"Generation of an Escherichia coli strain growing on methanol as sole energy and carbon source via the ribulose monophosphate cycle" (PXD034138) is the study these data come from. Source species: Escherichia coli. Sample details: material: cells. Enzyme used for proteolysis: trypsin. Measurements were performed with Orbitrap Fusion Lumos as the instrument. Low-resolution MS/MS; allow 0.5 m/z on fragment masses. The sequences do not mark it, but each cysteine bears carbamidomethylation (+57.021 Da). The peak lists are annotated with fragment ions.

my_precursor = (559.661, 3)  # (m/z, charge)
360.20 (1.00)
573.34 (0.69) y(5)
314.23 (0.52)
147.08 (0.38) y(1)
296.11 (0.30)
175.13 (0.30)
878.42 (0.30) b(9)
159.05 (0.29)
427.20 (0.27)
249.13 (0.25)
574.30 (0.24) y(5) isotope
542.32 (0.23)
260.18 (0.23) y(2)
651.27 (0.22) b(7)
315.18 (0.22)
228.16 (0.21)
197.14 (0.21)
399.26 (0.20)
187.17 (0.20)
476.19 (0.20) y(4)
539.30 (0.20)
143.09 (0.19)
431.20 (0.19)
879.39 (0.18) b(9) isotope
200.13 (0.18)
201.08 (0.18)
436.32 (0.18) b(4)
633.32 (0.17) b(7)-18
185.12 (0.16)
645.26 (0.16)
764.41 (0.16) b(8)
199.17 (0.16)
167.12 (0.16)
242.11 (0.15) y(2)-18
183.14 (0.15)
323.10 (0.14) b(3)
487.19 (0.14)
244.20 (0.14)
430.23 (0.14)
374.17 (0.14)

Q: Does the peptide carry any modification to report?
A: No, there is none to report.

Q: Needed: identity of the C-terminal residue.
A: Lysine, written K.

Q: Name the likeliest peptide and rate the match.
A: KGHIAGSINLLPSEIK (0.99)